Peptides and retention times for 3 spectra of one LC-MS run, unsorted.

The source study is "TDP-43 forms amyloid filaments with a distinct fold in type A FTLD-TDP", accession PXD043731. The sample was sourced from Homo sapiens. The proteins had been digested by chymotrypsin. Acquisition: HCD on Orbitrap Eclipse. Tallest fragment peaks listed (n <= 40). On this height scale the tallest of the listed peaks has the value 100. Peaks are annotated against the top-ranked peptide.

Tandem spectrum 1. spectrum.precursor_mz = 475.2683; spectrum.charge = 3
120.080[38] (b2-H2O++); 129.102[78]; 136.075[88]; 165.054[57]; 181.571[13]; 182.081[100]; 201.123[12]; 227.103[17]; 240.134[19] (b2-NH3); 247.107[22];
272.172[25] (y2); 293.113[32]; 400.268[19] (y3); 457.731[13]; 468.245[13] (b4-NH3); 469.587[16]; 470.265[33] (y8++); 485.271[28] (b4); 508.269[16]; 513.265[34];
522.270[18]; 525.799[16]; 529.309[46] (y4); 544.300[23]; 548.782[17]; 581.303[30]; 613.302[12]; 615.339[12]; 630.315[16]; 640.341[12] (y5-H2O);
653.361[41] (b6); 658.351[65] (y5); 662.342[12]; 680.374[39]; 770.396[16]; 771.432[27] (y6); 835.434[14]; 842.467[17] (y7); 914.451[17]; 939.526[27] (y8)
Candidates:
1) KQDLPALEEKPR: near certain
Eluted at 24.5 min

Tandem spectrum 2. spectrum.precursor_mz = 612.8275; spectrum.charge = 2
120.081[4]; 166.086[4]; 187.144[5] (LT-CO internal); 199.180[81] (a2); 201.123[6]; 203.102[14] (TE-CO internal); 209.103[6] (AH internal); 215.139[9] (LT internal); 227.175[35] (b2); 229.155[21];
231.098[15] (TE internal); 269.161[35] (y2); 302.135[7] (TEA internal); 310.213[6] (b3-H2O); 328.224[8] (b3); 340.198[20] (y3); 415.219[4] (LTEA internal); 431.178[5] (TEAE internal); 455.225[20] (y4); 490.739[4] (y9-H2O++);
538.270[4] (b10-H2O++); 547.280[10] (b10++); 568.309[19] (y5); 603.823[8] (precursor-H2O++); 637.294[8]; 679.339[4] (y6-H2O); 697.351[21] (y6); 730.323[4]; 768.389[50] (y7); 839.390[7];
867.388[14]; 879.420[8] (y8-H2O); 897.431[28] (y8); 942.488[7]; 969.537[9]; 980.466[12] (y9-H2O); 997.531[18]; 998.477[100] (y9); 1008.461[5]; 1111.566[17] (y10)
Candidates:
1) ILTEAEIDAHL: near certain
Eluted at 69.2 min

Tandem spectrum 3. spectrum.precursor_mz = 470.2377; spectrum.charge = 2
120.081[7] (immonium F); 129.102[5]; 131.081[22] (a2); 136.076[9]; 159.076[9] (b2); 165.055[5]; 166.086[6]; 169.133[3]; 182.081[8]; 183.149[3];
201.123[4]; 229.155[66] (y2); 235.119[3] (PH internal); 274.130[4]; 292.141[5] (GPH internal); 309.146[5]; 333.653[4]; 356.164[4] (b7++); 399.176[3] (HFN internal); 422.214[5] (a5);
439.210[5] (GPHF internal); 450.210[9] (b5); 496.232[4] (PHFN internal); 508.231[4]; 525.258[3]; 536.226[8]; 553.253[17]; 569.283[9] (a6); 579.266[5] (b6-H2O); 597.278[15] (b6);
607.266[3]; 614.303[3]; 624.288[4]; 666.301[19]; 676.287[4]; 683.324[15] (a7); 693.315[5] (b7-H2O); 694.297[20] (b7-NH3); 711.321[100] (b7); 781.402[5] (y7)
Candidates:
1) SAGPHFNPL: near certain
Eluted at 49.5 min